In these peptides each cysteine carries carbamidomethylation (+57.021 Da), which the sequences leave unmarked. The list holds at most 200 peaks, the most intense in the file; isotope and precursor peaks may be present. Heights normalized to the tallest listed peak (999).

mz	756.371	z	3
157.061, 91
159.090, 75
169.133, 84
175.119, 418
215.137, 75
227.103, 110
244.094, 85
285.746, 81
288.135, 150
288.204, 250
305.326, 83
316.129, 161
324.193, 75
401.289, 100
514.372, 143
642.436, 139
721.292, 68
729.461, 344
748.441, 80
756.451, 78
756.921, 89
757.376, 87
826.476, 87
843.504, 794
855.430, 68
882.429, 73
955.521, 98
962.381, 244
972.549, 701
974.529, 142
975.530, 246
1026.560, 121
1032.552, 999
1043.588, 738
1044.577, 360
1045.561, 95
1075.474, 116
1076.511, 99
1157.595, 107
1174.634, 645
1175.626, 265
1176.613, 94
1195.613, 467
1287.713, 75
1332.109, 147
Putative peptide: SDQGDAFTGTIMAENSQLLLR (99%)
PTMs: none
Elemental formula: C95H155N27O35S
Monoisotopic mass: 2266.0900 Da
Protein match: Endothelin-converting enzyme (BJF96_g6843, A0A444RT65)
Protein positions: 112-132
Precursor neutral mass: 2266.091 Da
Order not shown by the fragments: S1-T10
Fragment matches: 175.119 y1; 244.094 internal DQ; 288.204 y2; 401.289 y3; 514.372 y4; 642.436 y5; 729.461 y6; 826.476 y7-NH3; 843.504 y7; 955.521 y8-NH3; 962.381 b10-H2O; 972.549 y8; 1026.560 y9-NH3; 1043.588 y9; 1075.474 b11-H2O; 1157.595 y10-NH3; 1174.634 y10; 1287.713 y11

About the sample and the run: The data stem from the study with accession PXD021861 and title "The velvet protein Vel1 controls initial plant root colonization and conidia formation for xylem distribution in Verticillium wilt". Organism(s): Verticillium dahliae JR2. The study characterises the four velvet proteins of the plant-pathogenic fungus Verticillium dahliae (Vel1, Vel2, Vel3, Vos1) in development, secondary metabolism and tomato infection. For the proteomics part, GFP-tagged velvet proteins were affinity-purified from vegetative mycelium with GFP-Trap beads and compared with free GFP and wild-type controls to find interaction partners. Experimental condition: strain: JR2; material: mycelium; medium: potato dextrose medium; time: 72 h growth; extract: GFP-Trap affinity pull-down. The peptides come from proteins digested with trypsin. Spectrometer: Q Exactive HF. Multiply charged fragments may be listed at their singly charged m/z, since the data were charge-deconvoluted.